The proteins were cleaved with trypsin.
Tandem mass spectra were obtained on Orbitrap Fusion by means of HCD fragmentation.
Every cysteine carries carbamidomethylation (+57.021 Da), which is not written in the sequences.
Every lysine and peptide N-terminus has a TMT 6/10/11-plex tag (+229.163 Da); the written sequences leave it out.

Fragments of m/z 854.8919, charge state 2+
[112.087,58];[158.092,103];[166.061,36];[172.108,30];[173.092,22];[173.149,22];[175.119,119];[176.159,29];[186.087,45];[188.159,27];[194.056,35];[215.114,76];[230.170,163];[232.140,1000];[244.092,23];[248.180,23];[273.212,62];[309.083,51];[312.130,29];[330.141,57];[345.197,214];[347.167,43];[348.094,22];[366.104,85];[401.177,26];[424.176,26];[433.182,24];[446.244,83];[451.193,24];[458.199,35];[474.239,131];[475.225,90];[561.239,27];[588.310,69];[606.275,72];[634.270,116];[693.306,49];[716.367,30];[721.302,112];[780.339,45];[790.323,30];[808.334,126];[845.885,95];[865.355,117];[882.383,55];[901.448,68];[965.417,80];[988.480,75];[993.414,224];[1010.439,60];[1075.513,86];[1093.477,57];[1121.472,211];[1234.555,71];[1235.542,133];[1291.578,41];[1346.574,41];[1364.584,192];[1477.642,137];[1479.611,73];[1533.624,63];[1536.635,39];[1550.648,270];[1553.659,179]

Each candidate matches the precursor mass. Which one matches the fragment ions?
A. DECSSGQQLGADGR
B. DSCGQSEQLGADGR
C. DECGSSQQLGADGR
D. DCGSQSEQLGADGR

Option: A; peptide: DECSSGQQLGADGR. Matched b and y ions per candidate: 22 for A, 13 for B, 18 for C and 13 for D.

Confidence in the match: confident, 99%
Identified fragments: {"y(1)": 175.119, "y(2)": 232.140, "y(3)": 347.167, "y(5)": 475.225, "y(6)": 588.310, "y(7)": 716.367, "y(9)": 901.448, "y(10)": 988.480, "y(11)": 1075.513, "y(12)": 1235.542, "y(13)": 1364.584, "b(1)": 345.197, "b(2)": 474.239, "b(3)": 634.270, "b(4)": 721.302, "b(5)": 808.334, "b(6)": 865.355, "b(7)": 993.414, "b(8)": 1121.472, "b(9)": 1234.555, "b(10)": 1291.578, "b(12)": 1477.642, "y(1)-NH3": 158.092, "y(2)-NH3": 215.114, "y(3)-NH3": 330.141, "y(4)-NH3": 401.177, "y(5)-NH3": 458.199, "y(13)-H2O": 1346.574, "b(5)-H2O": 790.323, "a(2)": 446.244, "a(3)": 606.275, "a(4)": 693.306, "a(5)": 780.339, "a(7)": 965.417, "a(8)": 1093.477, "p-H2O(2+)": 845.885, "internal-GQ": 186.087, "internal-GAD": 244.092, "imm(R-NH3)": 112.087, "whole tag": 230.170}